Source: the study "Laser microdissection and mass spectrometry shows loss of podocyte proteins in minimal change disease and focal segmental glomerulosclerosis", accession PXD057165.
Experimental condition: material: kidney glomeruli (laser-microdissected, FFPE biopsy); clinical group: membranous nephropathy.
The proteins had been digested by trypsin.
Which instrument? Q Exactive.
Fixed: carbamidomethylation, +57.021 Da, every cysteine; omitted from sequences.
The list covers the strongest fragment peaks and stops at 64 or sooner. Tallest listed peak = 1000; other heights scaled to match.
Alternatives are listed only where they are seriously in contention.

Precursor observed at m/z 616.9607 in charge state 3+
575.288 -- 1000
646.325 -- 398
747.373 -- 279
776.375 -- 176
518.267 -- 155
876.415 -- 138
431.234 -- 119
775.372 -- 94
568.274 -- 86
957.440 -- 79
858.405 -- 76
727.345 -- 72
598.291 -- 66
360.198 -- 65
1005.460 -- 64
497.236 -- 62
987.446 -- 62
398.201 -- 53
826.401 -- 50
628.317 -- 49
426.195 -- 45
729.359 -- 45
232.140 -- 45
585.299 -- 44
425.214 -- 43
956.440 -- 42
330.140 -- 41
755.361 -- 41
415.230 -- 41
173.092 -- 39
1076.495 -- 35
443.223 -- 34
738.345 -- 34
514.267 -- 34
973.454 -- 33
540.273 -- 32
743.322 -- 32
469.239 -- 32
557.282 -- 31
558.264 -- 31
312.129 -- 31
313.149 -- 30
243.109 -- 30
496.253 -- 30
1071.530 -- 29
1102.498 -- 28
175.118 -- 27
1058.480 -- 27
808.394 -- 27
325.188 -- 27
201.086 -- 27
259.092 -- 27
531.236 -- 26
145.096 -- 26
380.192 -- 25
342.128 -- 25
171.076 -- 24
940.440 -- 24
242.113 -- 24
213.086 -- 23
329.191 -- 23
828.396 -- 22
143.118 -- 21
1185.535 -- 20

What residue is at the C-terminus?
Arginine, symbol R.

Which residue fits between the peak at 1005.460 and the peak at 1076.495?
Measured gap 71.035 versus residue mass 71.037: a match to alanine (A).

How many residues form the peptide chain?
The peptide has 20 residues.

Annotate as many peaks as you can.
- y1, 175.118
- y2, 232.140
- y3, 360.198
- y4, 431.234
- y5, 518.267
- y6, 575.288
- y7, 646.325
- y8, 747.373
- y9, 876.415
- y10, 1005.460
- y11, 1076.495
- b3, 243.109
- b4, 330.140
- b5, 443.223
- b7, 585.299
- b11, 973.454
- b12, 1102.498
- y6-H2O, 557.282
- y6-NH3, 558.264
- y7-H2O, 628.317
- y8-H2O, 729.359
- y9-H2O, 858.405
- y10-H2O, 987.446
- y11-H2O, 1058.480
- b4-H2O, 312.129
- b5-H2O, 425.214
- b5-NH3, 426.195
- b6-H2O, 496.253
- b6-NH3, 497.236
- b7-NH3, 568.274
- b9-H2O, 755.361
- b10-H2O, 826.401
- b13-H2O, 1185.535
- a5, 415.230
- int TA-CO, 145.096
- int TA, 173.092
- int AE, 201.086
- int EE, 259.092

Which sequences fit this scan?
AGNSLAASTAEETAGSAQGR (99%)

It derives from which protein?
Laminin subunit beta-2 (LAMB2, P55268), residues 1675 to 1694.